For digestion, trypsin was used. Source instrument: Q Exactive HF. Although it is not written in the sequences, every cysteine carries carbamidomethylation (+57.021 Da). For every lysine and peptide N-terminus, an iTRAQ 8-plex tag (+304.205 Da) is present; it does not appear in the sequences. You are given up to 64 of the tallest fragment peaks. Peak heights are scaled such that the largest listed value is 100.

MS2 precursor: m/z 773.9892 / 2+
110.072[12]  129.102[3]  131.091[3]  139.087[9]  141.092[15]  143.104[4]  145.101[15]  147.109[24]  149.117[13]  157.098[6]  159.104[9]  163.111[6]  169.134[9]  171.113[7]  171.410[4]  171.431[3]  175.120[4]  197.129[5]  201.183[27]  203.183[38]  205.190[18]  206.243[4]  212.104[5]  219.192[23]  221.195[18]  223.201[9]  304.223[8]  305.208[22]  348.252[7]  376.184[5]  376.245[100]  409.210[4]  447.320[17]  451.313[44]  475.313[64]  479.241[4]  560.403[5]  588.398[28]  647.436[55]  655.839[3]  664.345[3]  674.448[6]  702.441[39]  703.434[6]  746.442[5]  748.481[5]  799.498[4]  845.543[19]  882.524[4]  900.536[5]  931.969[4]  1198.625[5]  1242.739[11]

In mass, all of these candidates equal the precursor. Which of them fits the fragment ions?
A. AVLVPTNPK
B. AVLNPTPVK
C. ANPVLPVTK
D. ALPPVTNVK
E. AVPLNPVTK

Pick B, AVLNPTPVK.

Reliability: firm
Fragment annotation: y1 +K at 451.313 | y3 +PV at 647.436 | y4 +T at 748.481 | y5 +P at 845.543 | b1 +A at 376.245 | b2 +V at 475.313 | b3 +L at 588.398 | b4 +N at 702.441 | b5 +P at 799.498 | b6 +T at 900.536 | b6-H2O at 882.524 | a1 at 348.252 | a2 at 447.320 | a3 at 560.403 | a4 at 674.448 | internal PV at 197.129 | whole tag at 305.208